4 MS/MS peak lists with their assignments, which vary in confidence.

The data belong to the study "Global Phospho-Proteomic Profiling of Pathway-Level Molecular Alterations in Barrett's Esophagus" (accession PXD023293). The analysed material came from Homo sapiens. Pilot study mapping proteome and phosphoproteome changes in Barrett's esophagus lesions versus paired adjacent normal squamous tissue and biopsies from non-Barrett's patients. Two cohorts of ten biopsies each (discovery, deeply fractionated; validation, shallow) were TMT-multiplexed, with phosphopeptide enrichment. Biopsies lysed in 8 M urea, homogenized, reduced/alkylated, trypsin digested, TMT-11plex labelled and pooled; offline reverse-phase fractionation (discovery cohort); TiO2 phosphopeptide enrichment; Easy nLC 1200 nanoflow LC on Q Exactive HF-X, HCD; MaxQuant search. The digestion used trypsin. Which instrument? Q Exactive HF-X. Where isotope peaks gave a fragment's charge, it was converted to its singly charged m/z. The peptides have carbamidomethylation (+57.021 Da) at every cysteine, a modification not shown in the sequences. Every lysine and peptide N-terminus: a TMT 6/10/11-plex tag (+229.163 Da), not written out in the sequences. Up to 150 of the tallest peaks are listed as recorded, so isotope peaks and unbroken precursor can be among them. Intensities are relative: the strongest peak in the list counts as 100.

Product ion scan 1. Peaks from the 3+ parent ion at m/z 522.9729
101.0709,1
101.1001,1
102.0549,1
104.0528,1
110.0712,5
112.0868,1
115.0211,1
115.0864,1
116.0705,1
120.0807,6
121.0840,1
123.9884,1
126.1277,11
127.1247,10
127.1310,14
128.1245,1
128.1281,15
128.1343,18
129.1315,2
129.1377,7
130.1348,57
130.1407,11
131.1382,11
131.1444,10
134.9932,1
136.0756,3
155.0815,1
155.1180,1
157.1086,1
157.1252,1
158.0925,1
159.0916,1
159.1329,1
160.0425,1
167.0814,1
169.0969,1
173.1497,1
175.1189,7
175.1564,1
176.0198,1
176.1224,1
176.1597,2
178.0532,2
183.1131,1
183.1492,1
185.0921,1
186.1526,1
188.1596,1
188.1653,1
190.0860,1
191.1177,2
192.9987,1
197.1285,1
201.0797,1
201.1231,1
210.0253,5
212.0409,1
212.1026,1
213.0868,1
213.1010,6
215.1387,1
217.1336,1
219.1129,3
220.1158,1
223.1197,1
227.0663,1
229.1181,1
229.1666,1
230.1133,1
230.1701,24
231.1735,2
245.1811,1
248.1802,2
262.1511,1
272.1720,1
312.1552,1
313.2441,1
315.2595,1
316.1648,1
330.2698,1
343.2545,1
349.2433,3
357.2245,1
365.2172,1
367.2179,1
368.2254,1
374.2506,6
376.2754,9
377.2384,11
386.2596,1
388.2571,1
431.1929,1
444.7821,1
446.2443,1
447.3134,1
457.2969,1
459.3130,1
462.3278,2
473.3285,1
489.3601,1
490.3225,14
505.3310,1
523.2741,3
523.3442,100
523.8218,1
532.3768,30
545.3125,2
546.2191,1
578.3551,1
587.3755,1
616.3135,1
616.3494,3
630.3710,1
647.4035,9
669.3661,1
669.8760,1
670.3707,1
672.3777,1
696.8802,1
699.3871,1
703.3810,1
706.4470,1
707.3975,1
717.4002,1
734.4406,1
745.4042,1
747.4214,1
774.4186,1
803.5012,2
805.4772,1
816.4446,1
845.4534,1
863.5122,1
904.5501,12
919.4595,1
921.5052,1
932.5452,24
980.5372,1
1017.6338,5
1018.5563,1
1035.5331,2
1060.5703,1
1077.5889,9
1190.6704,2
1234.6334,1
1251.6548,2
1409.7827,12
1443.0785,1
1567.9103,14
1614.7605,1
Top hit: FLPFADDKR 99%
Calculated mass: 1565.8972 Da
Identified fragments:
130.1348	reporter
532.3768	y2
230.1701	intact tag
128.1343	reporter
128.1281	reporter
490.3225	b2
127.1310	reporter
130.1407	reporter
377.2384	b1
131.1382	reporter
126.1277	reporter
131.1444	reporter
127.1247	reporter
1077.5889	y7
647.4035	y3
129.1377	reporter
175.1189	y1
120.0807	immonium F
349.2433	a1
1035.5331	b7
1190.6704	y8
462.3278	a2
231.1735	intact tag iso1
129.1315	reporter
158.0925	y1-17
734.4406	b4
745.4042	y4-17
112.0868	immonium R-17
431.1929	internal PFAD
176.1224	y1 iso1
587.3755	b3
816.4446	y5-17
316.1648	internal PFA
546.2191	internal PFADD
1060.5703	y7-17
980.5372	y6
630.3710	y3-17
121.0840	immonium F iso1
157.1086	y1-18
128.1245	reporter
805.4772	b5
706.4470	a4

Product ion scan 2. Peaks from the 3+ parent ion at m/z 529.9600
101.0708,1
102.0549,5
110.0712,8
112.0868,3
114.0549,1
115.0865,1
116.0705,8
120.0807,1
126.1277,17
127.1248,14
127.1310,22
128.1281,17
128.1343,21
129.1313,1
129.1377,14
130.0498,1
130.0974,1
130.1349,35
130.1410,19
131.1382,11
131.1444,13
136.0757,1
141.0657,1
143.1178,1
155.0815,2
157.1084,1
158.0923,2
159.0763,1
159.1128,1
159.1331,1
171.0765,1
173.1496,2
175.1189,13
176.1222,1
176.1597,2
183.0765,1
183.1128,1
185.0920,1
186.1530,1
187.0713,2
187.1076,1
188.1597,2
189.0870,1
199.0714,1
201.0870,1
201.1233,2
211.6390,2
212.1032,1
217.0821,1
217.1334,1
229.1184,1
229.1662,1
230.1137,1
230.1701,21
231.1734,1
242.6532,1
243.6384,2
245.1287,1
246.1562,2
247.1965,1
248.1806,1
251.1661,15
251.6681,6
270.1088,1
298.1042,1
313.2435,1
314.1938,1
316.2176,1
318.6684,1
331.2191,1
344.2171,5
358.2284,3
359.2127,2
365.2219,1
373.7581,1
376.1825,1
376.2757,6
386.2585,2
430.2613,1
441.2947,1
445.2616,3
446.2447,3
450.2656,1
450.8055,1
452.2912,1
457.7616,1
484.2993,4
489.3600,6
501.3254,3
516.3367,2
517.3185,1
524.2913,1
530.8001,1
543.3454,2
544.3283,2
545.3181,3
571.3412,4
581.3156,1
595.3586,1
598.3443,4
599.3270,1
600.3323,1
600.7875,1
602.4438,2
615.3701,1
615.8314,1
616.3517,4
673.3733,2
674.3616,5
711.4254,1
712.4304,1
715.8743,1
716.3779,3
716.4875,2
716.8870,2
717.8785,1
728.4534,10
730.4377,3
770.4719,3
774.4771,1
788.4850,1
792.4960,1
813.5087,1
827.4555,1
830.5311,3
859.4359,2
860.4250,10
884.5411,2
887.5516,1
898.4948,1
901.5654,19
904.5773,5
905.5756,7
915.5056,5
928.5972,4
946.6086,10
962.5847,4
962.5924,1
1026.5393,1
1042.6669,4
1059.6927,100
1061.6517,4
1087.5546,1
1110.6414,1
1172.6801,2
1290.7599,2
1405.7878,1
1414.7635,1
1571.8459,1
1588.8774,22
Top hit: QSVEADIN[Deamidated]GLRR 99%
Calculated mass: 1586.8579 Da
Identified fragments:
130.1349	reporter
127.1310	reporter
230.1701	intact tag
128.1343	reporter
130.1410	reporter
126.1277	reporter
128.1281	reporter
251.1661	y4(2+)
127.1248	reporter
129.1377	reporter
131.1444	reporter
175.1189	y1
131.1382	reporter
251.6681	y4(2+) iso1
915.5056	y8
102.0549	immonium E
484.2993	y4-17
616.3517	y5
112.0868	immonium R-17
445.2616	b2
358.2284	b1
501.3254	y4
859.4359	b6
516.3367	a3
673.3733	b4
544.3283	b3
158.0923	y1-17
129.1313	reporter
599.3270	y5-17
314.1938	y2-17
331.2191	y2
231.1734	intact tag iso1
1087.5546	b8
365.2219	y6(2+)
176.1222	y1 iso1
615.8314	y11(2+)
101.0708	immonium Q
242.6532	y4-17(2+)
157.1084	y1-18
1026.5393	y9-18
600.3323	y5-17 iso1

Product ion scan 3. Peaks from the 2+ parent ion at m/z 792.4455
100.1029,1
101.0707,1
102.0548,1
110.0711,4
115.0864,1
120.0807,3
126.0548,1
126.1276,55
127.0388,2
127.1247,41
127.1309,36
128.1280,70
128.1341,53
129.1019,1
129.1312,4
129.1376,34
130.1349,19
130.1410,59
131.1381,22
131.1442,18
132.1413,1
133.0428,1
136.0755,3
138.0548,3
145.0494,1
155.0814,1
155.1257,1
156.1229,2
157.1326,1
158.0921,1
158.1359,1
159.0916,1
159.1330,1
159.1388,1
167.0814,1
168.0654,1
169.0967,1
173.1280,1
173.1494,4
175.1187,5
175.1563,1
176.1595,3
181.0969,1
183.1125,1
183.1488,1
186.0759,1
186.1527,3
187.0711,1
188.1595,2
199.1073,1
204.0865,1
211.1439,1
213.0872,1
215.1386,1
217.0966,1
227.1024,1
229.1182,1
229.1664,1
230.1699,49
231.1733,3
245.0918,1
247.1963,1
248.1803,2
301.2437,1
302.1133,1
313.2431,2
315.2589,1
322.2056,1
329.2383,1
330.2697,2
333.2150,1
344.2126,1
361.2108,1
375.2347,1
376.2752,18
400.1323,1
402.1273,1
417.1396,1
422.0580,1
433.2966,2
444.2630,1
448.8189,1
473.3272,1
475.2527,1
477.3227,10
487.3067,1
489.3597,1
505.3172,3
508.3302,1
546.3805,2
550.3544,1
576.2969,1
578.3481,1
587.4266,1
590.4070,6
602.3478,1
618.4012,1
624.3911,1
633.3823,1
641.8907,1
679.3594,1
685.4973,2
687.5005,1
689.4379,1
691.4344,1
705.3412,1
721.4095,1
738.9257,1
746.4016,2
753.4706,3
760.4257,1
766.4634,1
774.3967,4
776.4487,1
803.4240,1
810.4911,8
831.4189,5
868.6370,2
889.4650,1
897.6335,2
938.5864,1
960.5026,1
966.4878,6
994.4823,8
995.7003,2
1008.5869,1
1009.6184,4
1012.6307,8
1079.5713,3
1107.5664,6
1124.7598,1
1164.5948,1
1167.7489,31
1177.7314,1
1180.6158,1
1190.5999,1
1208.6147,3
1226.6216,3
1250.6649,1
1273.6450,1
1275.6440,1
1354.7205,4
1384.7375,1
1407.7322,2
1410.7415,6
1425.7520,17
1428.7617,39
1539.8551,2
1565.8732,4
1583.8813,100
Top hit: MNTELAAFTK 45%
Identified fragments:
1583.8813	parent
128.1280	reporter
130.1410	reporter
126.1276	reporter
128.1341	reporter
230.1699	intact tag
127.1247	reporter
127.1309	reporter
129.1376	reporter
131.1381	reporter
130.1349	reporter
376.2752	y1
131.1442	reporter
477.3227	y2
1107.5664	b8
129.1312	reporter
1208.6147	b9
120.0807	immonium F
231.1733	intact tag iso1
1079.5713	a8
705.3412	b4
889.4650	b6
766.4634	y5
361.2108	b1
1190.5999	b9-18
333.2150	a1
102.0548	immonium E
132.1413	reporter iso1
475.2527	b2
960.5026	b7
1008.5869	y7
1180.6158	a9
576.2969	b3
624.3911	y3

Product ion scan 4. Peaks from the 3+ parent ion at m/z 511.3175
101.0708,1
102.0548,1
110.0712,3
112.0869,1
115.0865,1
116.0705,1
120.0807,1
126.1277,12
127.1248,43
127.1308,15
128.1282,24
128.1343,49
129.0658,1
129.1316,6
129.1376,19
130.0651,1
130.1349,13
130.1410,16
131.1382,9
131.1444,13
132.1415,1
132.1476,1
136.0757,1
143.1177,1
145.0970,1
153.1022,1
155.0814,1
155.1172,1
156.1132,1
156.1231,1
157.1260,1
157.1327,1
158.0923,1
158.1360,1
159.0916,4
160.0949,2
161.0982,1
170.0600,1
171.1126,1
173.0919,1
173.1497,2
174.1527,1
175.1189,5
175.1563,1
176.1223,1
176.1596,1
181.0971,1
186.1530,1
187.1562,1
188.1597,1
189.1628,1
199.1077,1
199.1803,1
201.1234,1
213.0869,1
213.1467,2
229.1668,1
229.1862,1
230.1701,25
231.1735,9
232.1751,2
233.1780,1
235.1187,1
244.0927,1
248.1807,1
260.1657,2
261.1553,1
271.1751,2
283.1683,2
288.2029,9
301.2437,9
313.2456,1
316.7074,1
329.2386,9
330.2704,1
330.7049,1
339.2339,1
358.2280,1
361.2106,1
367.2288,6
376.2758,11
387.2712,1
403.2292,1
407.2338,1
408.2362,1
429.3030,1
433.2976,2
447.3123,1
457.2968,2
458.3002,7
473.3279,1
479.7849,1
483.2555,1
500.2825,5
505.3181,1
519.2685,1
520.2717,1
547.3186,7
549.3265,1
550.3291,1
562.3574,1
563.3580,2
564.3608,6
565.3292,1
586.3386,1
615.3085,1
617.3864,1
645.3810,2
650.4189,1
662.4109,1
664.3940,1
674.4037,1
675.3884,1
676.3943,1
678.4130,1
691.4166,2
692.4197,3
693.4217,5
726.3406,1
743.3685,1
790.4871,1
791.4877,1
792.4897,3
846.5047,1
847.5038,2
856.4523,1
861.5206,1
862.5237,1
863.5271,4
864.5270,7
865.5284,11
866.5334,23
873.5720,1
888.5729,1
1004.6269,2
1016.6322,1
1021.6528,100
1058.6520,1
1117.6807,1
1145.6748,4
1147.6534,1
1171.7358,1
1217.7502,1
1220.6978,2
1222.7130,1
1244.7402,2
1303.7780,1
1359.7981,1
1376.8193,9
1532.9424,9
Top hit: MLGKQEVIR 90%
Calculated mass: 1530.9322 Da
Identified fragments:
128.1343	reporter
127.1248	reporter
230.1701	intact tag
128.1282	reporter
129.1376	reporter
130.1410	reporter
127.1308	reporter
130.1349	reporter
131.1444	reporter
126.1277	reporter
231.1735	intact tag iso1
131.1382	reporter
288.2029	y2
129.1316	reporter
175.1189	y1
1145.6748	b6
232.1751	intact tag iso2
1244.7402	b7
271.1751	y2-17
132.1476	reporter iso1
1117.6807	a6
1016.6322	b5
101.0708	immonium Q
1171.7358	y8
888.5729	b4
132.1415	reporter iso1
361.2106	b1
158.0923	y1-17
387.2712	y3
233.1780	intact tag iso3
112.0869	immonium R-17
176.1223	y1 iso1
102.0548	immonium E
505.3181	parent-18(3+)
1058.6520	y7